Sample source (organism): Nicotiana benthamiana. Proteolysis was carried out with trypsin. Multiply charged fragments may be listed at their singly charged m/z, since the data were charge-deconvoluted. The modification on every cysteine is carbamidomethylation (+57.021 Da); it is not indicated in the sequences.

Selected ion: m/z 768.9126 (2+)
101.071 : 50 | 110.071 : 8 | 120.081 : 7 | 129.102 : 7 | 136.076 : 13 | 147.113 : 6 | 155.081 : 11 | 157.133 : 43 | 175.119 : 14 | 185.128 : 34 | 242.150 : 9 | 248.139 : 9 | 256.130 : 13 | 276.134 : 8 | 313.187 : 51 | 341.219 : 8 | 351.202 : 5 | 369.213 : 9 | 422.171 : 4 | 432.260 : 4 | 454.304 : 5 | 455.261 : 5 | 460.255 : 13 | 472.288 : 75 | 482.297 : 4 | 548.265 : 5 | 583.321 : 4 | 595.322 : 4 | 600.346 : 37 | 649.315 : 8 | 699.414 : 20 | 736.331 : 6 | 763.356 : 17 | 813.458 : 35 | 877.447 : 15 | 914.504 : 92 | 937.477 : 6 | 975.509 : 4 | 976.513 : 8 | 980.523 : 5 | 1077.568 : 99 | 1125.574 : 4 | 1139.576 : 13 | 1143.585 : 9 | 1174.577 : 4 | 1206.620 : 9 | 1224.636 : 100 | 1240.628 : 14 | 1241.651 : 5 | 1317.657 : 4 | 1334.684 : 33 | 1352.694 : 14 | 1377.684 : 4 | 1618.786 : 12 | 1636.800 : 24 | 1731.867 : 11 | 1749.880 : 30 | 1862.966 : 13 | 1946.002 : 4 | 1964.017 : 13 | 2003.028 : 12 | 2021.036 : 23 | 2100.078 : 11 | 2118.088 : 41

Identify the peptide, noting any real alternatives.
ALQFYTNVQPSIR
Chance of being right: 99%
Also possible: -

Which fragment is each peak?
| m/z | ion |
|---|---|
| 101.07 | Imm-Q |
| 120.08 | Imm-F |
| 136.08 | Imm-Y |
| 157.13 | a(2) |
| 175.12 | y(1) |
| 185.13 | b(2) |
| 242.15 | int. LQ |
| 248.14 | int. QF-CO |
| 276.13 | int. QF |
| 313.19 | b(3) |
| 432.26 | a(4) |
| 455.26 | y(4)-NH3 |
| 460.26 | b(4) |
| 472.29 | y(4) |
| 583.32 | y(5)-NH3 |
| 600.35 | y(5) |
| 699.41 | y(6) |
| 813.46 | y(7) |
| 914.50 | y(8) |
| 937.48 | b(8) |
| 1077.57 | y(9) |
| 1206.62 | y(10)-H2O |
| 1224.64 | y(10) |
| 1334.68 | y(11)-H2O |
| 1352.69 | y(11) |

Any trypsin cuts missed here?
None.

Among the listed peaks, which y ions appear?
y1, y4, y5, y6, y7, y8, y9, y10 and y11.

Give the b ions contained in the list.
b2, b3, b4 and b8.